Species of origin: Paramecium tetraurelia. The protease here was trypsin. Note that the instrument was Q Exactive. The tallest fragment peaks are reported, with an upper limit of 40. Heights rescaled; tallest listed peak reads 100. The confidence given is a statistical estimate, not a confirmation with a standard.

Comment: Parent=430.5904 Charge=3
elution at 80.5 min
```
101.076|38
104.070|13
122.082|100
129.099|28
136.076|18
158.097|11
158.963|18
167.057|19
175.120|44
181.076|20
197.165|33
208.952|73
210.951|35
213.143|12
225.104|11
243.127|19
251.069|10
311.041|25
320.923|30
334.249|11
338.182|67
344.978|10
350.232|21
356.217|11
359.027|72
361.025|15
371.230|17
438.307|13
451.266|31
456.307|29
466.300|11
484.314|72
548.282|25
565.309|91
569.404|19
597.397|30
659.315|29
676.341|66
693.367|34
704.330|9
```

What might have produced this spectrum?
KIELIQNLYR - 99%

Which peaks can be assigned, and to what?
ion	m/z
y1	175.120
y2	338.182
y3	451.266
y4	565.309
y5	693.367
b3	371.230
b4	484.314
b5	597.397
y4-17	548.282
y5-17	676.341
b4-18	466.300
a5	569.404
int. IEL	356.217
immonium Y	136.076

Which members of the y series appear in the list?
y1, y2, y3, y4 and y5.

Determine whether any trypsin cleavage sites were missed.
missed=1; after K1.

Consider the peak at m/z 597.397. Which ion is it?
m/z 597.397 is b5: the first 5 residues (KIELI), charge 1+.